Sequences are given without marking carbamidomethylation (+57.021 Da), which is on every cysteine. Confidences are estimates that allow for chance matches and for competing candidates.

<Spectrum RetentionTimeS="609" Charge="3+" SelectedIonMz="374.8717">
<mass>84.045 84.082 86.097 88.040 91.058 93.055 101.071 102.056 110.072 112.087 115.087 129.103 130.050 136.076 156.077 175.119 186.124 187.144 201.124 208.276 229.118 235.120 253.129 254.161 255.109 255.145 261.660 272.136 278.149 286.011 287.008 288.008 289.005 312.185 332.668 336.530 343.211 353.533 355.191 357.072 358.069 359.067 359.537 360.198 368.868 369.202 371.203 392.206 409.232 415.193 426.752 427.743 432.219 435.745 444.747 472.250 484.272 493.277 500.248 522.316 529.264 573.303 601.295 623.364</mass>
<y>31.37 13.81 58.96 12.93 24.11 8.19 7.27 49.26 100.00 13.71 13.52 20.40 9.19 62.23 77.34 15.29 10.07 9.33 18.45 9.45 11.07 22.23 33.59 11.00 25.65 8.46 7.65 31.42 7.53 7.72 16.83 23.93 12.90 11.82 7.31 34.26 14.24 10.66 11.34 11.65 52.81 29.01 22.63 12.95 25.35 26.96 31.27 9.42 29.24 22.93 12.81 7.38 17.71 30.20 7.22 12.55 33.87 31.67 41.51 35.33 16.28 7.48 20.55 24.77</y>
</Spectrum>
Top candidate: DRVETLRPH
Confidence in the match: 99%
Formula: C47H79N17O15
Monoisotopic mass: 1121.5942 Da
Matched intensity: 62%
Bonds covered: 8 of 8
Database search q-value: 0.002
Protein match: Serine/threonine-protein kinase MARK2 (MARK2, Q7KZI7)
Location: 663-671
Peptide ends: one end was not made by the enzyme
Stretches of unproven order: none
Explained peaks: 84.045 -> imm E-H2O; 86.097 -> imm L/I; 88.040 -> a1; 102.056 -> imm E; 110.072 -> imm H; 112.087 -> imm R-NH3; 156.077 -> y1; 201.124 -> internal VE-CO; 229.118 -> internal VE; 235.120 -> y2-H2O; 253.129 -> y2; 254.161 -> internal RP; 255.109 -> b2-NH3; 261.660 -> y4^2+; 272.136 -> b2; 312.185 -> y5^2+; 336.530 -> y8^3+; 343.211 -> a3; 368.868 -> precursor-H2O^3+; 369.202 -> precursor-NH3^3+; 371.203 -> b3; 392.206 -> y3-NH3; 409.232 -> y3; 435.745 -> b7^2+; 472.250 -> a4; 484.272 -> b8^2+; 500.248 -> b4; 522.316 -> y4; 573.303 -> a5; 601.295 -> b5; 623.364 -> y5

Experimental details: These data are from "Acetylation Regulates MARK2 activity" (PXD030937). The sample was taken from Homo sapiens. The sample: strain: 293A; material: immunopurified MARK2 gel band from transfected cells; genotype: MARK2-K82R (kinase inactive) overexpression. Digested with trypsin. Acquired on Q Exactive HF with HCD.